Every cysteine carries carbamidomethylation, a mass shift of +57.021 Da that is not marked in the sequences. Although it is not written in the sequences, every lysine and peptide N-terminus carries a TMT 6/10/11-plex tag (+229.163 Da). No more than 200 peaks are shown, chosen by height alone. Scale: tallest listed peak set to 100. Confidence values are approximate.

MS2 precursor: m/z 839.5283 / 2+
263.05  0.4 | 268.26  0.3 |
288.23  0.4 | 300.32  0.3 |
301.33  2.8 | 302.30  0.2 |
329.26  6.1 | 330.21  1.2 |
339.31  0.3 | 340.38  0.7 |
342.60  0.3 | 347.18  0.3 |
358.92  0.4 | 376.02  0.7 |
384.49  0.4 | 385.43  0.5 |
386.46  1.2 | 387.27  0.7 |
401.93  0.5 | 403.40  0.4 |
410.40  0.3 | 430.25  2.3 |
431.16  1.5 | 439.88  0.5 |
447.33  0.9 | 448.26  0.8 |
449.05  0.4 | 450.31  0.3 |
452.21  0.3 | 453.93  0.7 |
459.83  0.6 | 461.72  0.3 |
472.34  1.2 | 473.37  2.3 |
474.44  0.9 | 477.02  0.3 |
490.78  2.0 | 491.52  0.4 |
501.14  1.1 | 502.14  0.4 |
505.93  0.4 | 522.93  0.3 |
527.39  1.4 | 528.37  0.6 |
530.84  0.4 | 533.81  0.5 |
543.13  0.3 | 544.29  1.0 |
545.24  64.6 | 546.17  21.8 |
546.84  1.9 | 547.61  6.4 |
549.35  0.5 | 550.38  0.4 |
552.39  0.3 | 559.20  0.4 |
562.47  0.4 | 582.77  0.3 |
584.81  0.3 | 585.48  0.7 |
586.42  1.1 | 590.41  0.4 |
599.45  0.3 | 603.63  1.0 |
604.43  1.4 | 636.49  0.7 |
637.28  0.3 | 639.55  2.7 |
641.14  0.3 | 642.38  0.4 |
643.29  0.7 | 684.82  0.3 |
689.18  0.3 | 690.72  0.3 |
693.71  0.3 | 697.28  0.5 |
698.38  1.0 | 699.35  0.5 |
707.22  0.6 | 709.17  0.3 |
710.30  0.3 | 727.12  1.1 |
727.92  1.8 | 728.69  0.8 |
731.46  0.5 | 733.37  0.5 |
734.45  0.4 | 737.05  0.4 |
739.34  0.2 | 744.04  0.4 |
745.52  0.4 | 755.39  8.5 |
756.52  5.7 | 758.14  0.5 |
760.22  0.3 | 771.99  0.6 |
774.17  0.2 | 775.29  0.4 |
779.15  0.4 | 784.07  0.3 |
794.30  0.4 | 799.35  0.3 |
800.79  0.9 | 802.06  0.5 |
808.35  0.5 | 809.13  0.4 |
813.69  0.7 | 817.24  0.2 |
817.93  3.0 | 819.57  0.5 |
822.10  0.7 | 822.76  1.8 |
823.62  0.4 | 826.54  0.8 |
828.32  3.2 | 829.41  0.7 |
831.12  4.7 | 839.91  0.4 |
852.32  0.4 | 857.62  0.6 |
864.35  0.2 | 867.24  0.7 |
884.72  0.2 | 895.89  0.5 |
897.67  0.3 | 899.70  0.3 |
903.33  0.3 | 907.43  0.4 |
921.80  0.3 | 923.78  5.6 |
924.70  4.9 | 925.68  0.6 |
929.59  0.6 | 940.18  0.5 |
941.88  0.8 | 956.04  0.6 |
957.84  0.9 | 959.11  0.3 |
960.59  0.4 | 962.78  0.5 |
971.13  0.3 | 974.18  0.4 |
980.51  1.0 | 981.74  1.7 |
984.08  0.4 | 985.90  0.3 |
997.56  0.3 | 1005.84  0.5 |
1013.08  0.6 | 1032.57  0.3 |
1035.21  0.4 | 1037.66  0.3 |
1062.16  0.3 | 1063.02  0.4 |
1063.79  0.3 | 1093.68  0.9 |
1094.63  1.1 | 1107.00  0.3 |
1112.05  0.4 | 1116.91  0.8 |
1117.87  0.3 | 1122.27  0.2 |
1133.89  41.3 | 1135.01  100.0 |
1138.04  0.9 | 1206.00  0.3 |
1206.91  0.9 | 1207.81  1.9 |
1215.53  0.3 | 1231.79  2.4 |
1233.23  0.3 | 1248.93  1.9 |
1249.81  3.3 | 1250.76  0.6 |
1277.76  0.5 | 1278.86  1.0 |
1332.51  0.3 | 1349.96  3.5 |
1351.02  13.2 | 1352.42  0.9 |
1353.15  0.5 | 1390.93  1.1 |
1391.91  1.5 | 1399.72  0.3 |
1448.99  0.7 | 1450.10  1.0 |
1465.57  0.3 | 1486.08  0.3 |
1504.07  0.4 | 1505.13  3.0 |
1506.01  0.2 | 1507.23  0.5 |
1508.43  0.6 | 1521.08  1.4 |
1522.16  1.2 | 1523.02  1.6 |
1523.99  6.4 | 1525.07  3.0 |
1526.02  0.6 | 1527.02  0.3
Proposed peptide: VTDPLPQLLALLR
Probability correct: 99%
Competing matches: n/a
PTMs: only the fixed ones
Calculated mass: 1677.0392 Da
Source protein: Narbonolide/10-deoxymethynolide synthase PikA1 (PAPYR_8948, A0ABQ8U9J5)
Location: 2357-2369
Species: Paratrimastix pyriformis
Observed mass: 1677.042 Da
Residues whose order the peaks leave open: P4-L5, P6-R13
Peak identities: {"301.33": "a1", "329.26": "b1", "430.25": "b2", "545.24": "b3", "546.17": "b3 13C", "755.39": "b5", "923.78": "y8", "1133.89": "y10", "1231.79": "y11-NH3", "1249.81": "a10", "1349.96": "y12"}

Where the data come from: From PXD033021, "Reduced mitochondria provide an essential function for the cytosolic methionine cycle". Derived from Paratrimastix pyriformis. Experimental condition: material: cells; tmt channels: differential centrifugation subcellular fractions (LOPIT). The digest was prepared with trypsin. Run on Orbitrap Fusion, fragmented with CID. Fragment tolerance: 0.5 m/z.